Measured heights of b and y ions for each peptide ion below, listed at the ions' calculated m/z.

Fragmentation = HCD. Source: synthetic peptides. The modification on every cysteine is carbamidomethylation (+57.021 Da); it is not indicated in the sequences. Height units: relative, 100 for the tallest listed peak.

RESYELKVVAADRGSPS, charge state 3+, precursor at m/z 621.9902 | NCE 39
> 106.050 ; intensité 1 = y1
> 203.103 ; intensité 26 = y2
> 286.151 ; intensité 3 = b2
> 290.135 ; intensité 2 = y3
> 373.183 ; intensité 5 = b3
> 503.257 ; intensité 39 = y5
> 536.246 ; intensité 17 = b4
> 552.806 ; intensité 2 = b9^2
> 618.284 ; intensité 6 = y6
> 665.289 ; intensité 100 = b5
> 689.321 ; intensité 20 = y7
> 760.358 ; intensité 59 = y8
> 778.373 ; intensité 49 = b6
> 831.434 ; intensité 2 = b15^2
> 859.427 ; intensité 59 = y9
> 906.468 ; intensité 21 = b7
> 958.495 ; intensité 27 = y10
> 1005.536 ; intensité 1 = b8
> 1086.590 ; intensité 3 = y11

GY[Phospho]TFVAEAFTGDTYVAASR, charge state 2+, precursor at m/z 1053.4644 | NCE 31
> 175.119 ; intensité 7 = y1
> 262.151 ; intensité 8 = y2
> 301.058 ; intensité 23 = b2
> 333.188 ; intensité 10 = y3
> 402.106 ; intensité 46 = b3
> 404.225 ; intensité 31 = y4
> 549.174 ; intensité 24 = b4
> 648.243 ; intensité 9 = b5
> 767.405 ; intensité 34 = y7
> 882.432 ; intensité 9 = y8
> 939.453 ; intensité 31 = y9
> 1040.501 ; intensité 54 = y10
> 1187.569 ; intensité 58 = y11
> 1258.606 ; intensité 74 = y12
> 1387.649 ; intensité 42 = y13
> 1458.686 ; intensité 100 = y14
> 1557.754 ; intensité 12 = y15

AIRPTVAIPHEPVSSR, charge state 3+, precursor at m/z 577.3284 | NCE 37
> 175.119 ; intensité 6 = y1
> 262.151 ; intensité 2 = y2
> 273.156 ; intensité 2 = y5^2
> 341.230 ; intensité 9 = b3
> 349.183 ; intensité 4 = y3
> 355.221 ; intensité 7 = b7^2
> 406.206 ; intensité 16 = y7^2
> 411.763 ; intensité 3 = b8^2
> 448.251 ; intensité 3 = y4
> 454.733 ; intensité 17 = y8^2
> 460.290 ; intensité 2 = b9^2
> 528.819 ; intensité 5 = b10^2
> 539.330 ; intensité 4 = b5
> 545.304 ; intensité 100 = y5
> 593.341 ; intensité 3 = b11^2
> 638.398 ; intensité 16 = b6
> 674.347 ; intensité 34 = y6
> 709.436 ; intensité 67 = b7
> 811.406 ; intensité 18 = y7
> 822.520 ; intensité 63 = b8
> 908.458 ; intensité 30 = y8

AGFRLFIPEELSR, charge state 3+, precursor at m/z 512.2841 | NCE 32
> 175.119 ; intensité 4 = y1
> 262.151 ; intensité 4 = y2
> 346.698 ; intensité 4 = b6^2
> 365.690 ; intensité 72 = y6^2
> 375.235 ; intensité 10 = y3
> 432.235 ; intensité 5 = b4
> 504.278 ; intensité 33 = y4
> 545.319 ; intensité 7 = b5
> 633.320 ; intensité 34 = y5
> 692.388 ; intensité 67 = b6
> 703.893 ; intensité 2 = y11^2
> 730.373 ; intensité 100 = y6
> 805.472 ; intensité 40 = b7
> 843.457 ; intensité 1 = y7

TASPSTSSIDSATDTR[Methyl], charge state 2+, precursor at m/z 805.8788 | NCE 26
> 173.092 ; intensité 6 = b2
> 260.124 ; intensité 6 = b3
> 290.182 ; intensité 13 = y2
> 405.209 ; intensité 1 = y3
> 444.209 ; intensité 2 = b5
> 506.257 ; intensité 3 = y4
> 545.257 ; intensité 3 = b6
> 577.294 ; intensité 3 = y5
> 584.278 ; intensité 1 = y11^2
> 632.289 ; intensité 2 = b7
> 664.326 ; intensité 7 = y6
> 676.320 ; intensité 100 = y13^2
> 719.836 ; intensité 54 = y14^2
> 779.353 ; intensité 19 = y7
> 832.405 ; intensité 1 = b9
> 892.437 ; intensité 9 = y8
> 947.432 ; intensité 2 = b10
> 979.469 ; intensité 14 = y9
> 1066.501 ; intensité 17 = y10
> 1167.549 ; intensité 8 = y11
> 1254.581 ; intensité 6 = y12
> 1321.575 ; intensité 1 = b14
> 1351.634 ; intensité 11 = y13
> 1438.666 ; intensité 2 = y14

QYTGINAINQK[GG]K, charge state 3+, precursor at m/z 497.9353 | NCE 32
> 147.113 ; intensité 6 = y1
> 292.129 ; intensité 5 = b2
> 316.180 ; intensité 2 = y4^2
> 372.722 ; intensité 3 = y5^2
> 389.251 ; intensité 28 = y2
> 393.177 ; intensité 3 = b3
> 408.240 ; intensité 3 = y6^2
> 450.198 ; intensité 11 = b4
> 465.262 ; intensité 4 = y7^2
> 517.309 ; intensité 15 = y3
> 521.804 ; intensité 2 = y8^2
> 550.315 ; intensité 2 = y9^2
> 563.282 ; intensité 10 = b5
> 600.838 ; intensité 2 = y10^2
> 631.352 ; intensité 100 = y4
> 677.325 ; intensité 14 = b6
> 744.436 ; intensité 22 = y5
> 748.362 ; intensité 8 = b7
> 815.473 ; intensité 12 = y6
> 929.516 ; intensité 8 = y7

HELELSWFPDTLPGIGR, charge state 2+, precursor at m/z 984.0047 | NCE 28
> 175.119 ; intensité 4 = y1
> 232.140 ; intensité 15 = y2
> 267.109 ; intensité 67 = b2
> 380.193 ; intensité 19 = b3
> 402.246 ; intensité 3 = y4
> 499.299 ; intensité 57 = y5
> 509.235 ; intensité 44 = b4
> 612.383 ; intensité 7 = y6
> 622.320 ; intensité 42 = b5
> 709.352 ; intensité 26 = b6
> 713.430 ; intensité 28 = y7
> 828.457 ; intensité 4 = y8
> 868.438 ; intensité 4 = b15^2
> 895.431 ; intensité 25 = b7
> 925.510 ; intensité 100 = y9
> 1042.499 ; intensité 43 = b8
> 1072.579 ; intensité 53 = y10
> 1254.579 ; intensité 6 = b10
> 1258.658 ; intensité 26 = y11
> 1345.690 ; intensité 37 = y12
> 1355.627 ; intensité 2 = b11
> 1458.774 ; intensité 12 = y13
> 1468.711 ; intensité 9 = b12
> 1587.817 ; intensité 8 = y14
> 1700.901 ; intensité 12 = y15
> 1735.869 ; intensité 1 = b15
> 1829.943 ; intensité 2 = y16

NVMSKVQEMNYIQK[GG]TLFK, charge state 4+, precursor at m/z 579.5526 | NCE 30
> 147.113 ; intensité 26 = y1
> 214.119 ; intensité 44 = b2
> 294.181 ; intensité 27 = y2
> 330.181 ; intensité 2 = b6^2
> 345.159 ; intensité 4 = b3
> 375.729 ; intensité 3 = y5^2
> 407.265 ; intensité 10 = y3
> 439.758 ; intensité 6 = y6^2
> 496.300 ; intensité 15 = y7^2
> 508.313 ; intensité 33 = y4
> 524.252 ; intensité 2 = b9^2
> 577.832 ; intensité 6 = y8^2
> 581.273 ; intensité 6 = b10^2
> 628.673 ; intensité 3 = y14^3
> 634.854 ; intensité 4 = y9^2
> 657.684 ; intensité 15 = y15^3
> 659.354 ; intensité 2 = b6
> 662.805 ; intensité 5 = b11^2
> 700.374 ; intensité 6 = y10^2
> 701.364 ; intensité 23 = y16^3
> 734.387 ; intensité 2 = y17^3
> 750.451 ; intensité 46 = y5
> 764.895 ; intensité 4 = y11^2
> 878.509 ; intensité 100 = y6
> 916.456 ; intensité 2 = b8
> 986.022 ; intensité 7 = y15^2
> 991.594 ; intensité 28 = y7
> 1047.496 ; intensité 5 = b9
> 1154.657 ; intensité 7 = y8
> 1161.539 ; intensité 3 = b10
> 1268.700 ; intensité 4 = y9

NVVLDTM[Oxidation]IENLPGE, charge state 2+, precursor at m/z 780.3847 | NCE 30
> 148.060 ; intensité 7 = y1
> 205.082 ; intensité 6 = y2
> 214.119 ; intensité 12 = b2
> 302.135 ; intensité 100 = y3
> 313.187 ; intensité 11 = b3
> 415.219 ; intensité 5 = y4
> 426.271 ; intensité 2 = b4
> 642.346 ; intensité 3 = b6
> 771.388 ; intensité 4 = y7
> 789.381 ; intensité 4 = b7
> 902.465 ; intensité 3 = b8
> 1031.508 ; intensité 4 = b9
> 1145.551 ; intensité 3 = b10
> 1258.635 ; intensité 10 = b11

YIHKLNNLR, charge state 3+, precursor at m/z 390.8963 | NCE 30
> 175.119 ; intensité 18 = y1
> 277.155 ; intensité 3 = b2
> 288.203 ; intensité 11 = y2
> 379.238 ; intensité 24 = y6^2
> 385.221 ; intensité 7 = b6^2
> 402.246 ; intensité 13 = y3
> 414.214 ; intensité 3 = b3
> 447.767 ; intensité 100 = y7^2
> 504.309 ; intensité 8 = y8^2
> 516.289 ; intensité 24 = y4
> 629.373 ; intensité 85 = y5
> 757.468 ; intensité 61 = y6

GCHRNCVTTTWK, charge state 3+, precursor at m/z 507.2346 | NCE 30
> 147.113 ; intensité 84 = y1
> 218.059 ; intensité 15 = b2
> 256.113 ; intensité 3 = b4^2
> 313.135 ; intensité 5 = b5^2
> 333.192 ; intensité 34 = y2
> 355.118 ; intensité 4 = b3
> 393.150 ; intensité 52 = b6^2
> 434.240 ; intensité 18 = y3
> 442.684 ; intensité 34 = b7^2
> 493.208 ; intensité 19 = b8^2
> 511.219 ; intensité 4 = b4
> 535.287 ; intensité 14 = y4
> 543.732 ; intensité 19 = b9^2
> 583.293 ; intensité 25 = y9^2
> 594.256 ; intensité 11 = b10^2
> 625.262 ; intensité 3 = b5
> 636.335 ; intensité 65 = y5
> 651.822 ; intensité 100 = y10^2
> 735.404 ; intensité 10 = y6
> 785.293 ; intensité 5 = b6
> 884.361 ; intensité 5 = b7